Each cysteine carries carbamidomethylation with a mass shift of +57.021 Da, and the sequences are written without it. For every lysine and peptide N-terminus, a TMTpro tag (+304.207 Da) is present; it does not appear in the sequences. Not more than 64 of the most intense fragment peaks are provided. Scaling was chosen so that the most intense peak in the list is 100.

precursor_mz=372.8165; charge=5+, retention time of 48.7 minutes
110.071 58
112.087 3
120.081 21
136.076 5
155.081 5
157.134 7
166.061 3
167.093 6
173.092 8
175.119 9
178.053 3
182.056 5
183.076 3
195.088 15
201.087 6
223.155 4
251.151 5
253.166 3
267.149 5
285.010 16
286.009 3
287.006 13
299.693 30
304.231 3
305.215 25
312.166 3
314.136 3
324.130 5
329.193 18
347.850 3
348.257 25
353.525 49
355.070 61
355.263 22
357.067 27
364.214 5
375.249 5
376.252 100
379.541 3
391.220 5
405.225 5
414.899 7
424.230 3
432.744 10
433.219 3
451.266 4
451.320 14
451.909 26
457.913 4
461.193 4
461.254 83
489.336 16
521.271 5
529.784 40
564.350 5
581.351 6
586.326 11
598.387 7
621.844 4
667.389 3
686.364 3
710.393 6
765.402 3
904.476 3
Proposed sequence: AIEALHGHELRPGR
Probability: 0.99
Lower-ranked matches: none close
Chemical formula: C75[13C]7H135N25[15N]2O22
Explained intensity: 68%
Bond coverage: 11 of 13
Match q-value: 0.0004
Measured neutral mass: 1859.046 Da
Residues the ladder does not order: L10-R11, P12-G13
Annotated peaks:
110.07	H immonium
112.09	R-NH3 immonium
155.08	int PG
167.09	int HG-CO
173.09	int EA-CO
175.12	y1
183.08	int EA-H2O
195.09	int HG
201.09	int EA
223.16	int LH-CO
251.15	int LH
299.69	y5++
305.22	tag ion
312.17	y3-NH3
324.13	int GHE
329.19	y3
348.26	a1
353.53	y9+++
364.21	y6++
376.25	b1
391.22	y10+++
414.90	y11+++
424.23	y7-NH3++
432.74	y7++
457.91	y12+++
461.19	int HGHE
461.25	y8++
489.34	b2
521.27	y9-NH3++
529.78	y9++
581.35	y5-NH3
586.33	y10++
621.84	y11++
686.36	y12++
710.39	y6-NH3
904.48	y8-NH3

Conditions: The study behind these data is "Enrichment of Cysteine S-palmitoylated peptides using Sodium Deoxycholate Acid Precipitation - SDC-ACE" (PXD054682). The study covers Acyrthosiphon pisum and Mus musculus. Carbonate membrane enrichment, NEM blocking of free cysteines, Lys-C/trypsin digestion, TMTpro labelling, SDC acid precipitation, DTT de-palmitoylation and iodoacetamide alkylation, high-pH RP fractionation into 20 fractions; nanoLC C18, Orbitrap Exploris 480, HCD. Sample details: material: tissue membrane protein fraction (pooled TMT mix of six tissues); tmt channels: kidney, heart, brain, liver, brown adipose tissue, white adipose tissue (2 replicates each), tissue mixture; extract: SDC-ACE enriched de-palmitoylated peptides; method: TMTpro labelling, high pH RP fractionation, Orbitrap Exploris 480, HCD; fraction: high pH fraction 04. The proteins had been digested by trypsin. Fragmented using HCD.